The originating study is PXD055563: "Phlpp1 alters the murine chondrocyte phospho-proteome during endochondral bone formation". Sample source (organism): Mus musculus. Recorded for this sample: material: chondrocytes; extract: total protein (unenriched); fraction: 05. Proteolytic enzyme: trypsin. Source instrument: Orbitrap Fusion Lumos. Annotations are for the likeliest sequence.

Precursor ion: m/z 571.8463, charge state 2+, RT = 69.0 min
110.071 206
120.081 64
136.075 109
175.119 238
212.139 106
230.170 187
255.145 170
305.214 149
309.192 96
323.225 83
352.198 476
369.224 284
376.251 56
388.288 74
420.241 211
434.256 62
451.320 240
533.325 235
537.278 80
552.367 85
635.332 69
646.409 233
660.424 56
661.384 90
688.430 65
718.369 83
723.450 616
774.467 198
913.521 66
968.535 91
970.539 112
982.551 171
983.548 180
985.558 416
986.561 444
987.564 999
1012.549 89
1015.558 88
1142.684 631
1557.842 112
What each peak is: y1 175.119; y2-NH3 255.145; cleaved tag 305.214; y3-NH3 352.198; y3 369.224; b1 420.241; b2 533.325; b3 646.409; y6 723.450; b4 774.467; parent 1142.684
Shortlist:
#1 [+304.2071]-DLLQPPR - 0.98
Formula: C45[13C]7H88N12[15N]2O14
Theoretical neutral mass: 1141.6780 Da
Bonds covered: 5 of 6
Protein match: Protein O-glucosyltransferase 3 (Poglut3, G5E897)
Protein positions: 446-452
Protein's organism: Mus musculus
Residues the ladder does not order: none